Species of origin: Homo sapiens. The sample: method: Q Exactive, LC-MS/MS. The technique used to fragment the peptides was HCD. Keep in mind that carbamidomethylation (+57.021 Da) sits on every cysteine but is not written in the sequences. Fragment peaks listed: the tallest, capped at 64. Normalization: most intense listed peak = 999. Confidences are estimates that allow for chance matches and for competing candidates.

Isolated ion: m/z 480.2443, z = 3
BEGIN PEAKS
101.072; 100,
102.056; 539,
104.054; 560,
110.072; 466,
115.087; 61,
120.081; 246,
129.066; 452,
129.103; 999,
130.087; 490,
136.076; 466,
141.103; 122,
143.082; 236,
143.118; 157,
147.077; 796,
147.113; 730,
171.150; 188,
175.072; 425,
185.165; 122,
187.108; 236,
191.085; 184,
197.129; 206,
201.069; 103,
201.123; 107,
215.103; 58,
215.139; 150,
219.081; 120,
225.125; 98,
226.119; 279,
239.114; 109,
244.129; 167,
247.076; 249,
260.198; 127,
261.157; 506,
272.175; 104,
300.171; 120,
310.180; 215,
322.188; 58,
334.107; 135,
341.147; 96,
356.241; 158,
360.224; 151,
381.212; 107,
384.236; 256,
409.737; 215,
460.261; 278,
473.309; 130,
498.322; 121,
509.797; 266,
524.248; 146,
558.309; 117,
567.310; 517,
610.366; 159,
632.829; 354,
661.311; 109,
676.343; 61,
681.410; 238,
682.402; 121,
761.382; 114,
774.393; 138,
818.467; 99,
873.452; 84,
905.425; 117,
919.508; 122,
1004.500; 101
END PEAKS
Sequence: SSMDVTHAHLVNK (secure, 99%)
Mods: none
Elemental formula: C60H99N19O20S
Theoretical neutral mass: 1437.7034 Da
Precursor mass error: +5.3 ppm
Intensity explained: 62%
Bonds covered: 12 of 12
Species: Homo sapiens
Annotated peaks: 104.054 -> immonium M, 110.072 -> immonium H, 129.103 -> y1-H2O, 130.087 -> y1-NH3, 147.077 -> a2, 147.113 -> y1, 175.072 -> b2, 187.108 -> internal DV-CO, 191.085 -> internal SM-CO, 201.069 -> internal SM-H2O, 201.123 -> internal VT, 215.103 -> internal DV, 219.081 -> internal SM, 239.114 -> internal TH, 244.129 -> y2-NH3, 247.076 -> internal MD, 261.157 -> y2, 322.188 -> internal AHL, 334.107 -> internal SMD, 360.224 -> y3, 409.737 -> y7++, 460.261 -> y8++, 473.309 -> y4, 509.797 -> y9++, 558.309 -> y10-H2O++, 567.310 -> y10++, 610.366 -> y5, 632.829 -> y11++, 676.343 -> y12++, 681.410 -> y6, 818.467 -> y7, 919.508 -> y8